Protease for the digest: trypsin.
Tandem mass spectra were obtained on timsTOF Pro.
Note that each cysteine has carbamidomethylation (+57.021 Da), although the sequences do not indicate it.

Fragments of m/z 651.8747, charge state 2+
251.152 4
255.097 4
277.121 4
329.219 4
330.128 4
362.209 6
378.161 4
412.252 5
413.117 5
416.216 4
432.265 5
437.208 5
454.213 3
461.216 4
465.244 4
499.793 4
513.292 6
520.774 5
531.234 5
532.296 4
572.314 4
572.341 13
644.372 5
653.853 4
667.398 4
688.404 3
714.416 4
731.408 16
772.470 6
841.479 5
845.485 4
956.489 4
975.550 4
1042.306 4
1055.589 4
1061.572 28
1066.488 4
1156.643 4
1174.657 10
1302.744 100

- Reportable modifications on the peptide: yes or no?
  No, none to report.

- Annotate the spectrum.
    362.21 y3 +TNK
  572.34 y5 +PL
  772.47 y7 +SI
  1061.57 y10 +SMA
  1174.66 y11 +I
  329.22 b3 +KIS
  731.41 b7
  1156.64 b11
  513.29 b5-H2O
  1302.74 p

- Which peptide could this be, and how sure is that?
  - KISMASIPLTNK	0.99